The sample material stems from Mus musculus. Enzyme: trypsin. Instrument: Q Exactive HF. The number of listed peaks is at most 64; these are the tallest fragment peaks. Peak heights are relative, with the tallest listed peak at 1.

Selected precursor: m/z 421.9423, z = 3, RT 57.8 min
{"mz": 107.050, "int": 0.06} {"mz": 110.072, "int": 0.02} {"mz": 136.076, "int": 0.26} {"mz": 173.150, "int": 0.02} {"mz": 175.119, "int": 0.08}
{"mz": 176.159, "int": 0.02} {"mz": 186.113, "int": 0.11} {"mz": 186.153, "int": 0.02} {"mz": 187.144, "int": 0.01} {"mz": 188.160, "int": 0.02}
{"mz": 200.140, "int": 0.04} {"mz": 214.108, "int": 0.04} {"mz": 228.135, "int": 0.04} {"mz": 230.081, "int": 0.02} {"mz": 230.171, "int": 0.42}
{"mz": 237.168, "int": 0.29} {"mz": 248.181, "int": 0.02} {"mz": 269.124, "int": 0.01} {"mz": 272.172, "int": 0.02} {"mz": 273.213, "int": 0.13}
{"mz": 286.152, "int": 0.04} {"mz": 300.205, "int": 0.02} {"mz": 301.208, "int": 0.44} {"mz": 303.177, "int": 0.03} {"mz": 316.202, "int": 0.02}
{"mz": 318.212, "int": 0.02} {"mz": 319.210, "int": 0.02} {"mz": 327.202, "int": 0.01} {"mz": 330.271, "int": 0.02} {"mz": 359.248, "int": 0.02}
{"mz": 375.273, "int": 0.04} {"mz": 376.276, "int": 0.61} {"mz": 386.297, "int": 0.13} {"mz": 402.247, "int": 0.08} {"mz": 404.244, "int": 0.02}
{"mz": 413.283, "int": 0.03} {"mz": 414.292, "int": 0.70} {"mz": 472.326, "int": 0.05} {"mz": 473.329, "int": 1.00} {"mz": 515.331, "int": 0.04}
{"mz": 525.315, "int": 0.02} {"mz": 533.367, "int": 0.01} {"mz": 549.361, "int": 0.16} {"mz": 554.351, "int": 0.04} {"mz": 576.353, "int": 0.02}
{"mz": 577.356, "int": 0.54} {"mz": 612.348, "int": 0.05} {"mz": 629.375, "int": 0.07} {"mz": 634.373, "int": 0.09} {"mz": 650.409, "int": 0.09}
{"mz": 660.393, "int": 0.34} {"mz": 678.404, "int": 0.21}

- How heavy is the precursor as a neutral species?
  1262.805 Da. Working: subtract the proton mass 1.00728 from the m/z, then multiply by 3.

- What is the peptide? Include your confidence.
  (+229.16)-ALYTLPK(+229.16)
P(correct): 99%

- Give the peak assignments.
  y1 at 376.276; y2 at 473.329; y2^2+ at 237.168; b1 at 301.208; b2 at 414.292; b3 at 577.356; b4 at 678.404; y1-NH3 at 359.248; b4-H2O at 660.393; a1 at 273.213; a2 at 386.297; a3 at 549.361; a4 at 650.409; Imm-Y at 136.076; cleaved tag at 230.171